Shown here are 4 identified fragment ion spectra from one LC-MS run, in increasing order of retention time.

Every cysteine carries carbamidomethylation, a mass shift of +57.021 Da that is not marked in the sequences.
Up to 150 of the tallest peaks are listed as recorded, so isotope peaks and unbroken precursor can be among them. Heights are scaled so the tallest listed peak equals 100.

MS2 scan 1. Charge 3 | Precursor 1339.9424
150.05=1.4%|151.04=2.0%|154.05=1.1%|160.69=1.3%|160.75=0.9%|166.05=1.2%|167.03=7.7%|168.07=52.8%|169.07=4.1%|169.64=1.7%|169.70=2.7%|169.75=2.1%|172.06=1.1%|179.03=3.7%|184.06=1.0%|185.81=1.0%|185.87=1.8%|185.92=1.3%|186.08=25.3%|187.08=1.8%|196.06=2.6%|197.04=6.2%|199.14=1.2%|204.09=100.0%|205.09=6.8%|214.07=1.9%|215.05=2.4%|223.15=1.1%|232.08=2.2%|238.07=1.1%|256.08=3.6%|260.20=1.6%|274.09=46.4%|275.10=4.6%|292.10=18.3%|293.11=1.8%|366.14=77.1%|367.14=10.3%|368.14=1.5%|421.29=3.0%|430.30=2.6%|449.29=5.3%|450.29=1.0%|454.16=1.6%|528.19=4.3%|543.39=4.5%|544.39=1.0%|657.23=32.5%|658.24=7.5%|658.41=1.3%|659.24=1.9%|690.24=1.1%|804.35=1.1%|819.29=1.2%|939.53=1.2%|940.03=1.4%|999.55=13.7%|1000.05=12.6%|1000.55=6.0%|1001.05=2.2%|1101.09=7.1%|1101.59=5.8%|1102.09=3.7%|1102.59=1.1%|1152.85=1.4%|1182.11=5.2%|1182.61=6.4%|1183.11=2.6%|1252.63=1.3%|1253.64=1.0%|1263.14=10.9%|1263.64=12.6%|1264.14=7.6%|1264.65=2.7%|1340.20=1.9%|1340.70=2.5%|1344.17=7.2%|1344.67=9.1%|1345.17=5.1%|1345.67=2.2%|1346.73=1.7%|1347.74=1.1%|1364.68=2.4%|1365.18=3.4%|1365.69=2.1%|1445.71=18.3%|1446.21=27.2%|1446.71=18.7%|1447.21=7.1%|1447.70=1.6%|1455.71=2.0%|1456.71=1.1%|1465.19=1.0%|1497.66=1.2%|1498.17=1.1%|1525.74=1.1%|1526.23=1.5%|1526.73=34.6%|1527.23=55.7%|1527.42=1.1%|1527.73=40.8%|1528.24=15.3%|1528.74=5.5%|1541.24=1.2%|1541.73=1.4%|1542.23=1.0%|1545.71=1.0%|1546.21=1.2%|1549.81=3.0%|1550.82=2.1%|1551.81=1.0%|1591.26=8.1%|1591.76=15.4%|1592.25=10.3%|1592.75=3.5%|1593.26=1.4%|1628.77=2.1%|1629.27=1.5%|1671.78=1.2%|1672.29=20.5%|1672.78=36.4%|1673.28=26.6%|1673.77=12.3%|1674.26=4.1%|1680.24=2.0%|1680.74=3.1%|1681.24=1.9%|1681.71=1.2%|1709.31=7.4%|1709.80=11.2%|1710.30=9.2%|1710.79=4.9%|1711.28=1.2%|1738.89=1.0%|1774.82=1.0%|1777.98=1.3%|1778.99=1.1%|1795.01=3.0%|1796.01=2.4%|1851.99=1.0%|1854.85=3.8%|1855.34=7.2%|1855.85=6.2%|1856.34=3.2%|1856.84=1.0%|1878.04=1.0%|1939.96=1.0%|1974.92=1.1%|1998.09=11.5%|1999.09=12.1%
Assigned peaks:
168.07	ox HexNAc-2H2O
169.07	ox HexNAc-2H2O isotope
186.08	ox HexNAc-H2O
187.08	ox HexNAc-H2O isotope
199.14	b2
204.09	ox HexNAc
205.09	ox HexNAc isotope
260.20	y2
366.14	ox HexHexNAc
367.14	ox HexHexNAc isotope
368.14	ox HexHexNAc 2nd isotope
421.29	a4
430.30	y4
449.29	b4
450.29	b4 isotope
528.19	ox Hex2HexNAc
543.39	y5
544.39	y5 isotope
658.41	y6
999.55	Y1++
1000.05	Y1++ isotope
1000.55	Y1++ 2nd isotope
1001.05	Y1++ 3rd isotope
1101.09	Y2++
1101.59	Y2++ isotope
1102.09	Y2++ 2nd isotope
1102.59	Y2++ 3rd isotope
1182.11	Y3++
1182.61	Y3++ isotope
1183.11	Y3++ 2nd isotope
1252.63	b11
1253.64	b11 isotope
1263.14	Y4++
1263.64	Y4++ isotope
1264.14	Y4++ 2nd isotope
1264.65	Y4++ 3rd isotope
1344.17	Y5++
1344.67	Y5++ isotope
1345.17	Y5++ 2nd isotope
1345.67	Y5++ 3rd isotope
1346.73	y12
1347.74	y12 isotope
1795.01	Y0
1796.01	Y0 isotope
1998.09	Y1
1999.09	Y1 isotope
Sequence: VVLHPNYSQVDIGLIK carrying about 2223 Da of N-glycan of unsettled composition
Probability correct: 0.90
Other contenders: none

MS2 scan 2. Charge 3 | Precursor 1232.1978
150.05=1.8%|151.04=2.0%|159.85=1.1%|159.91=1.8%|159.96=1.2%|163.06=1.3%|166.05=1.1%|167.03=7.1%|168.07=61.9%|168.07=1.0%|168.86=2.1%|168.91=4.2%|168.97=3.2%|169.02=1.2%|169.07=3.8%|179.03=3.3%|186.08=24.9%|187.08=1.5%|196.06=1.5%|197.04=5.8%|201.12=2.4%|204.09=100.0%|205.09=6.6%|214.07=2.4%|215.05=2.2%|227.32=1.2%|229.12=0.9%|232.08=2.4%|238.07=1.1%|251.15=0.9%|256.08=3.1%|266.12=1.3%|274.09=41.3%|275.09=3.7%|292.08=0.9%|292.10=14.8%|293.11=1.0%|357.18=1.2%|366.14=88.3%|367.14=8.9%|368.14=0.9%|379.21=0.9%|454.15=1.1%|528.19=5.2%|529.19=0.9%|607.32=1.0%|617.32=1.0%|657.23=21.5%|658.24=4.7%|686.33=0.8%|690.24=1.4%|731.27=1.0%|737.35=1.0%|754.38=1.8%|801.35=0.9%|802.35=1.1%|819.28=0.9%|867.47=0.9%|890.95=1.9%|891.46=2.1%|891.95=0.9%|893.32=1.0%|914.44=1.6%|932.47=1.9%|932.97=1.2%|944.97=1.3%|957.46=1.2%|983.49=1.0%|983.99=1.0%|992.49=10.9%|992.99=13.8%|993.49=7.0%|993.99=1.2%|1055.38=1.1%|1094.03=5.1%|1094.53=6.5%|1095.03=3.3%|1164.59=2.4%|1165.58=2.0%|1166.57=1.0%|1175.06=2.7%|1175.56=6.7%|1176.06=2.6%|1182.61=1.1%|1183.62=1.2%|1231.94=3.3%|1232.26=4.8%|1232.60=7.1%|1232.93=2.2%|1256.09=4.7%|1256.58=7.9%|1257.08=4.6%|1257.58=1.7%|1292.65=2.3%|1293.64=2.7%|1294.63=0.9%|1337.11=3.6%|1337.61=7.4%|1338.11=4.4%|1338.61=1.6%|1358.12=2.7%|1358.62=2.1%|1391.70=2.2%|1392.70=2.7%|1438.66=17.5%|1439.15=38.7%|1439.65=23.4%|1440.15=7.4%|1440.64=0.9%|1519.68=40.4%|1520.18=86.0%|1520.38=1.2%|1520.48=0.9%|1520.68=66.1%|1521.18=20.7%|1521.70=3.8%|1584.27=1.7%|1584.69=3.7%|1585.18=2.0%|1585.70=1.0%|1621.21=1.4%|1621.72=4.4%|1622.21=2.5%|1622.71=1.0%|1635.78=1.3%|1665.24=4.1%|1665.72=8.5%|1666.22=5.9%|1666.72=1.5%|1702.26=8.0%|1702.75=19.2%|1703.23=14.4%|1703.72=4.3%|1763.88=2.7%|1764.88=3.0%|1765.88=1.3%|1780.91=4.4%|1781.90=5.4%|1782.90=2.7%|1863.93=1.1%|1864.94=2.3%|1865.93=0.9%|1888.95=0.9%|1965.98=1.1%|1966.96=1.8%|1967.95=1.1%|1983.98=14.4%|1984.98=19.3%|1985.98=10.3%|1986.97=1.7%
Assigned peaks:
168.07	ox HexNAc-2H2O
186.08	ox HexNAc-H2O
187.08	ox HexNAc-H2O isotope
201.12	a2
204.09	ox HexNAc
205.09	ox HexNAc isotope
229.12	internal-DI
251.15	internal-LH
266.12	internal-HQ
274.09	ox NeuAc-H2O
275.09	ox NeuAc-H2O isotope
292.10	ox NeuAc
293.11	ox NeuAc isotope
357.18	b3
366.14	ox HexHexNAc
367.14	ox HexHexNAc isotope
368.14	ox HexHexNAc 2nd isotope
379.21	internal-LHQ
528.19	ox Hex2HexNAc
529.19	ox Hex2HexNAc isotope
657.23	ox HexHexNAcNeuAc
658.24	ox HexHexNAcNeuAc isotope
737.35	y6-NH3
754.38	y6
890.95	Y0++
891.46	Y0++ isotope
914.44	b8
992.49	Y1++
992.99	Y1++ isotope
993.49	Y1++ 2nd isotope
993.99	Y1++ 3rd isotope
1094.03	Y2++
1094.53	Y2++ isotope
1095.03	Y2++ 2nd isotope
1164.59	b10
1165.58	b10 isotope
1175.06	Y3++
1175.56	Y3++ isotope
1176.06	Y3++ 2nd isotope
1256.09	Y4++
1256.58	Y4++ isotope
1257.08	Y4++ 2nd isotope
1257.58	Y4++ 3rd isotope
1292.65	b11
1337.11	Y5++
1337.61	Y5++ isotope
1338.11	Y5++ 2nd isotope
1338.61	Y5++ 3rd isotope
1391.70	b12
1392.70	b12 isotope
1780.91	Y0
1781.90	Y0 isotope
1782.90	Y0 2nd isotope
1983.98	Y1
1984.98	Y1 isotope
1985.98	Y1 2nd isotope
1986.97	Y1 3rd isotope
Sequence: DLQSLEDILHQVEN[Glycan:HexNAc4Hex5NeuAc1]K
Probability correct: 0.90
Other contenders: none

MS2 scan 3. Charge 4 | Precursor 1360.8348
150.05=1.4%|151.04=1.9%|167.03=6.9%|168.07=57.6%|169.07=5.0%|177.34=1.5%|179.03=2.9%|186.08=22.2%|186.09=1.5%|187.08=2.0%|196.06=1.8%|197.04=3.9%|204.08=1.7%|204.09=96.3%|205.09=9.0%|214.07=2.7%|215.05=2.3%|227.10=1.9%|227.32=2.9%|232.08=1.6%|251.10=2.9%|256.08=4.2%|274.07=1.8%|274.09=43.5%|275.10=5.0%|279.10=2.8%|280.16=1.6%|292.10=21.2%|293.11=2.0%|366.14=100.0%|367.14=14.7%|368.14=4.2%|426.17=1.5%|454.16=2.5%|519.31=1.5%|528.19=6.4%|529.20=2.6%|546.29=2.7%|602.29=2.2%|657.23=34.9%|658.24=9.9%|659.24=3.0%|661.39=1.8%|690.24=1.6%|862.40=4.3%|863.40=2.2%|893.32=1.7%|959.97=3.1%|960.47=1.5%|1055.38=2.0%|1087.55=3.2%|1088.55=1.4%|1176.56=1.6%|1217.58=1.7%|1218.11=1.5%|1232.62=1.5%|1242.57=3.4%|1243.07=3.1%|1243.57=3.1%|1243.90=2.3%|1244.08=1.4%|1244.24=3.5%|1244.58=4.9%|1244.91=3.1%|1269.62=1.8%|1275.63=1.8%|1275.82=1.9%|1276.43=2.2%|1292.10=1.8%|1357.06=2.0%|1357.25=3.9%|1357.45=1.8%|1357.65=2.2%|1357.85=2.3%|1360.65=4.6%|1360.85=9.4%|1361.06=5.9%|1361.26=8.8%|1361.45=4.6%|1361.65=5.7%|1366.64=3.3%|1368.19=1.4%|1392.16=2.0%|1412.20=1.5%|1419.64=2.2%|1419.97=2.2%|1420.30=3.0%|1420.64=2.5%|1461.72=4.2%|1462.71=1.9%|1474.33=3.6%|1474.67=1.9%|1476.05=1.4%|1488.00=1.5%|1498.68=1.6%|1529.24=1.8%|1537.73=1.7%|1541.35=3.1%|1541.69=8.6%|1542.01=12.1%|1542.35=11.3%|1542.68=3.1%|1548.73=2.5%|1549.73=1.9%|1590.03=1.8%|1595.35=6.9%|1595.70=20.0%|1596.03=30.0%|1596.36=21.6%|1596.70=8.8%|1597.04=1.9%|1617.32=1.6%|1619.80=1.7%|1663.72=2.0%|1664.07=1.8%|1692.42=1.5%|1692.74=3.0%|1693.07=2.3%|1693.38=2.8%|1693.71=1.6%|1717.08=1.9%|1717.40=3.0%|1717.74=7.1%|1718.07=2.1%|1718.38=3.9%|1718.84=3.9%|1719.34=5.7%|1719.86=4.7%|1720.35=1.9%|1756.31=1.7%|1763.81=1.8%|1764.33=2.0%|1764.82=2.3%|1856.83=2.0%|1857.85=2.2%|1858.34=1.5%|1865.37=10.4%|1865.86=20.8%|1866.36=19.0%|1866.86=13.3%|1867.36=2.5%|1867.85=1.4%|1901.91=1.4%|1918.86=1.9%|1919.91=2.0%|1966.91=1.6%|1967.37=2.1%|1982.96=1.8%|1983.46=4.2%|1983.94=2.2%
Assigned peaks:
168.07	ox HexNAc-2H2O
169.07	ox HexNAc-2H2O isotope
186.08	ox HexNAc-H2O
187.08	ox HexNAc-H2O isotope
204.09	ox HexNAc
205.09	ox HexNAc isotope
227.10	internal-PE
274.09	ox NeuAc-H2O
275.10	ox NeuAc-H2O isotope
292.10	ox NeuAc
293.11	ox NeuAc isotope
366.14	ox HexHexNAc
367.14	ox HexHexNAc isotope
368.14	ox HexHexNAc 2nd isotope
528.19	ox Hex2HexNAc
529.20	ox Hex2HexNAc isotope
602.29	y5
657.23	ox HexHexNAcNeuAc
658.24	ox HexHexNAcNeuAc isotope
659.24	ox HexHexNAcNeuAc 2nd isotope
862.40	y7
863.40	y7 isotope
959.97	y17++
960.47	y17++ isotope
1087.55	y9
1088.55	y9 isotope
1232.62	y22++
1368.19	y25++
1419.64	Y4+++
1419.97	Y4+++ isotope
1420.30	Y4+++ 2nd isotope
1420.64	Y4+++ 3rd isotope
1461.72	y12
1548.73	y13
1549.73	y13 isotope
1619.80	y14
1763.81	Y0++
1865.37	Y1++
1865.86	Y1++ isotope
1866.36	Y1++ 2nd isotope
1866.86	Y1++ 3rd isotope
1901.91	y17-NH3
1966.91	Y2++
Sequence: NCGVN[Glycan:HexNAc4Hex5NeuAc1]CSGDVFTALIGEIASPNYPKPYPENSR
Probability correct: 0.90
Other contenders: none

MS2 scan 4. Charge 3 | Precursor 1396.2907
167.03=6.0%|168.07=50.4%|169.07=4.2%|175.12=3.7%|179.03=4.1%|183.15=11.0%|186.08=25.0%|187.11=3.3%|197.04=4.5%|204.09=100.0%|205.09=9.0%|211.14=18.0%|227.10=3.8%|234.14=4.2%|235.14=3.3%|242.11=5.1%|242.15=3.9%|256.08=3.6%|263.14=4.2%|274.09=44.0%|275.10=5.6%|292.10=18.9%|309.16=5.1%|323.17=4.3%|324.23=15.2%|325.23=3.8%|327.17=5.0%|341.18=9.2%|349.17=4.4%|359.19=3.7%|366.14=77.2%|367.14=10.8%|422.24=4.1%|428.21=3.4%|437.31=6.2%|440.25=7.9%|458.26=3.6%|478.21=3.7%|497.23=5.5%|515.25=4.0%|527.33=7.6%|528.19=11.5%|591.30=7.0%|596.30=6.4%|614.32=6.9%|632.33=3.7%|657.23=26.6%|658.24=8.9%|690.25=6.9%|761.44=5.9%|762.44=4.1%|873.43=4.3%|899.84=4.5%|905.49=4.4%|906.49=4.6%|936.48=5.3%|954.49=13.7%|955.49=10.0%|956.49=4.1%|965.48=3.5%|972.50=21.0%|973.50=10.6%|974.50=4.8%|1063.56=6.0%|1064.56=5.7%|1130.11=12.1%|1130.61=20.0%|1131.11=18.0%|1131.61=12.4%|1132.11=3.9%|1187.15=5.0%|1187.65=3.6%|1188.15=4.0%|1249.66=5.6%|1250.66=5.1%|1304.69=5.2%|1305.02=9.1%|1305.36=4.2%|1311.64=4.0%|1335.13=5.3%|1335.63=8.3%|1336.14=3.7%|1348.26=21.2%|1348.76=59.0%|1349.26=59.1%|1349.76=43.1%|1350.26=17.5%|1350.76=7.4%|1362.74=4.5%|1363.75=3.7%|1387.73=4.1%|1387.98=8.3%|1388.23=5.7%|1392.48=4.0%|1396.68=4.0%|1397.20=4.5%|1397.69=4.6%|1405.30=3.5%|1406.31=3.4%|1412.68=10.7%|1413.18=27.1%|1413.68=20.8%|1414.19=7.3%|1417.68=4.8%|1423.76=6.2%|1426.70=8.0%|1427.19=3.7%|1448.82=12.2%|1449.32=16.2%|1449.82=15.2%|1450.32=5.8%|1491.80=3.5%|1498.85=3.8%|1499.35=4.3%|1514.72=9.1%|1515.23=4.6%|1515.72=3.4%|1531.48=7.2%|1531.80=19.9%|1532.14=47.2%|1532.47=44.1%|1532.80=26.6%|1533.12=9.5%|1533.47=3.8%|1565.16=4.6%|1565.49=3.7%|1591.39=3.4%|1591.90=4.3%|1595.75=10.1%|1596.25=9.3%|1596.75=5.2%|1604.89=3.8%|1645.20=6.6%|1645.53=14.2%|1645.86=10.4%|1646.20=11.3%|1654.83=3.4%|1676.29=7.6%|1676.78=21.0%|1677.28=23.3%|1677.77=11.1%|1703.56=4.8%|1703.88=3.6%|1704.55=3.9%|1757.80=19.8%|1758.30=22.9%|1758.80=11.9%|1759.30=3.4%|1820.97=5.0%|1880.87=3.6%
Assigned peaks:
168.07	ox HexNAc-2H2O
169.07	ox HexNAc-2H2O isotope
186.08	ox HexNAc-H2O
204.09	ox HexNAc
205.09	ox HexNAc isotope
234.14	y2
235.14	a2
263.14	b2
349.17	y3
366.14	ox HexHexNAc
367.14	ox HexHexNAc isotope
478.21	y4
528.19	ox Hex2HexNAc
591.30	y5
965.48	y9
1412.68	Y1++
1413.18	Y1++ isotope
1413.68	Y1++ 2nd isotope
1414.19	Y1++ 3rd isotope
Sequence: VYLQGLIDCYLFGNSSTVLEDSK plus an N-glycan near 1566 Da; its composition is open
Probability correct: 0.90
Other contenders: none

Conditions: Protein digestion was performed with trypsin. Method used for fragmentation: HCD.